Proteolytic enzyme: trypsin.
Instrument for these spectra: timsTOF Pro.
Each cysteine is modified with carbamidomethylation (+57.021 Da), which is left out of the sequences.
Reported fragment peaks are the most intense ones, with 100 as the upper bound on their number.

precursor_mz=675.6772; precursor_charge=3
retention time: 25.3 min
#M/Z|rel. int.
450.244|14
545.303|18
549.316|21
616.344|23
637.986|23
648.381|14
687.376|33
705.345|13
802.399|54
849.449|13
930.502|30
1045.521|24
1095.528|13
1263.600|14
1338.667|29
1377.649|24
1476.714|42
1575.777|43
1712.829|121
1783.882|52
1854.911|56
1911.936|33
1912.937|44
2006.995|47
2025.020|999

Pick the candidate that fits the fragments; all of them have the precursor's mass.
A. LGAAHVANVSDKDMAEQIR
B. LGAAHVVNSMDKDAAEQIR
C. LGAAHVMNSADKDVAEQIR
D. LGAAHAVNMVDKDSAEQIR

B, peptide LGAAHVVNSMDKDAAEQIR. The number of matched b and y ions is 11 for A, 21 for B, 11 for C and 9 for D.

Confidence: 0.99
Fragment annotation: {"b5": 450.244, "y4": 545.303, "b6": 549.316, "y5": 616.344, "y18+++": 637.986, "b7": 648.381, "y6": 687.376, "b14++": 705.345, "y7": 802.399, "b9": 849.449, "y8": 930.502, "y9": 1045.521, "b11": 1095.528, "y11": 1263.600, "b13": 1338.667, "y12": 1377.649, "y13": 1476.714, "y14": 1575.777, "y15": 1712.829, "y16": 1783.882, "y17": 1854.911, "y18": 1911.936, "y18 iso1": 1912.937, "parent": 2025.020}